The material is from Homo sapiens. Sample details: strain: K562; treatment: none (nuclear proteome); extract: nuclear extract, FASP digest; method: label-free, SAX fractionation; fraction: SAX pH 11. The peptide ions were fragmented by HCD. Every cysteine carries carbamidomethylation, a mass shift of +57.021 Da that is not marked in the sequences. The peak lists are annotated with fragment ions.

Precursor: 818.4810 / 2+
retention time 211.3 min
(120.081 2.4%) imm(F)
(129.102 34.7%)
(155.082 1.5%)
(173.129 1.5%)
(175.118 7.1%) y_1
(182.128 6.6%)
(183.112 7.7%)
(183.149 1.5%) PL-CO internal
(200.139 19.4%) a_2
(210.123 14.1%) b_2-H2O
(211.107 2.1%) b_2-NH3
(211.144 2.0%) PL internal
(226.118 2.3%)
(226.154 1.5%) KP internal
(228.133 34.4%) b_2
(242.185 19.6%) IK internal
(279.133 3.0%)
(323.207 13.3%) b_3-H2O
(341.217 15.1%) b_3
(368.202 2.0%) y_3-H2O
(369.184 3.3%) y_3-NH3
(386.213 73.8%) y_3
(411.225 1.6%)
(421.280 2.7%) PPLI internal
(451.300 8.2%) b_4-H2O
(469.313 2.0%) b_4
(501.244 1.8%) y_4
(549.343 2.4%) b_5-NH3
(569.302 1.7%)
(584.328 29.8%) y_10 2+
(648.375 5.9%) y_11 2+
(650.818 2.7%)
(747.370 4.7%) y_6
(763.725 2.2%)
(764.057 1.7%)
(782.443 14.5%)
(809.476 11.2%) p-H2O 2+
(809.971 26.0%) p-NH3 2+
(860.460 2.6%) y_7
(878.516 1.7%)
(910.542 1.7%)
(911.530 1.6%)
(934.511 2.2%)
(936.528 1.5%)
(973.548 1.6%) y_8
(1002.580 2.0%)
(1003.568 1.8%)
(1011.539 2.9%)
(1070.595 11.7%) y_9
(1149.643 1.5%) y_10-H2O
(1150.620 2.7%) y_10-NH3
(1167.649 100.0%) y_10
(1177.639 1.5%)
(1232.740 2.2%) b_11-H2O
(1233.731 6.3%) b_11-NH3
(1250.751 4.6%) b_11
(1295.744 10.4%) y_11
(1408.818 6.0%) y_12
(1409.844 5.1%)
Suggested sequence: QVIKPPLIFVDPNR 99%
Calculated mass: 1634.9508 Da; Precursor mass error: -2.1 ppm; Bond coverage: 10 of 13; From protein: Treacle protein (TCOF1, Q13428); Location: 953-966; Taxon: Homo sapiens; Measured neutral mass: 1634.947 Da